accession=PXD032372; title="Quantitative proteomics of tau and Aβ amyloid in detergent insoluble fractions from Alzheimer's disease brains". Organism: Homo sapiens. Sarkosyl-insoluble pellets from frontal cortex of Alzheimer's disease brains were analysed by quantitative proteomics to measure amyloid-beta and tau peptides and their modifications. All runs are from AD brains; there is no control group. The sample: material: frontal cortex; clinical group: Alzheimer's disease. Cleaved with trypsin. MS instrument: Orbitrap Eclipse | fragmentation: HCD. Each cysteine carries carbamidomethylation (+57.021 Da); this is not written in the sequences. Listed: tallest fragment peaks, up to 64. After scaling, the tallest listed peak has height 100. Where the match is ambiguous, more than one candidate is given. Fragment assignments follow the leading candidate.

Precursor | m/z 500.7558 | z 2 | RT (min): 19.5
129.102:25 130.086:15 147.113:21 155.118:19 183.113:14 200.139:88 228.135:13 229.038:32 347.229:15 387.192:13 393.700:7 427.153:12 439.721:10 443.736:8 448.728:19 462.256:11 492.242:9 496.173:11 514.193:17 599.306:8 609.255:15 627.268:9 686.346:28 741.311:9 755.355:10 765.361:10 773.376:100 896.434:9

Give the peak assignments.
147.113 [y1] | 347.229 [y3] | 462.256 [y4] | 599.306 [y5] | 686.346 [y6] | 773.376 [y7] | 387.192 [y7(2+)] | 443.736 [y8(2+)] | 228.135 [b2] | 741.311 [b7] | 129.102 [y1-H2O] | 130.086 [y1-NH3] | 755.355 [y7-H2O] | 200.139 [a2] | 492.242 [precursor-NH3(2+)]

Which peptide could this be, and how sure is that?
NLSSHDSIK 0.99

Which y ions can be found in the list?
y1, y3, y4, y5, y6, y7 and y8.

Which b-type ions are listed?
b2 and b7.

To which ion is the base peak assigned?
m/z 773.376 represents y7, namely the last 7 residues (SSHDSIK), charge 1+.